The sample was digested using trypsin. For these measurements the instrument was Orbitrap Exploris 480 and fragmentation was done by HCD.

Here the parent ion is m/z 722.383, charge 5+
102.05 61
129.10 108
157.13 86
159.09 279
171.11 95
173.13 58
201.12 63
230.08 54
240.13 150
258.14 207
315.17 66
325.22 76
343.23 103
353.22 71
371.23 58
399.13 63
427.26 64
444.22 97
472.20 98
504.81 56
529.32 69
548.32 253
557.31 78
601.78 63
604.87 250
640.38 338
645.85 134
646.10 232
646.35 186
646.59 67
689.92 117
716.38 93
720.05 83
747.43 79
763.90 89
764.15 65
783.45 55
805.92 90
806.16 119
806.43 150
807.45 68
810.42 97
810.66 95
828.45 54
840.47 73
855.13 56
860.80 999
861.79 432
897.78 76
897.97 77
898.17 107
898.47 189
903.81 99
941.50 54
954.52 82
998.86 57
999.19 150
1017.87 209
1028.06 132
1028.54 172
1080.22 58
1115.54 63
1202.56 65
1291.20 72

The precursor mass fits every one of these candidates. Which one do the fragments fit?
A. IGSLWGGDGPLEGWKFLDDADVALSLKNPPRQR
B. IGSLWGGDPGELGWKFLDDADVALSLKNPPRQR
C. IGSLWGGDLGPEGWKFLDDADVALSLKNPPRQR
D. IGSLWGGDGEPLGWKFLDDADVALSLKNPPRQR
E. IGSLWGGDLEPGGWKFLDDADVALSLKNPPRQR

It's E: IGSLWGGDLEPGGWKFLDDADVALSLKNPPRQR.

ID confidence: 99%
Ion assignments:
102.05 → immonium E
159.09 → immonium W
171.11 → b2
173.13 → internal SL-CO
201.12 → internal SL
230.08 → internal GGD
240.13 → b3-H2O
258.14 → b3
343.23 → a4
353.22 → b4-H2O
371.23 → b4
427.26 → y11+++
504.81 → y8++
529.32 → a5
548.32 → y9++
557.31 → b5
604.87 → y10++
640.38 → y11++
689.92 → y12++
747.43 → y13++
828.45 → y22+++
840.47 → y15++
860.80 → y23+++
897.97 → y16++
898.47 → b17-H2O++
903.81 → y24+++
941.50 → y25+++
954.52 → y17++
998.86 → y27+++
999.19 → y27+++ M+1
1017.87 → y28+++
1028.06 → y18++
1115.54 → b21++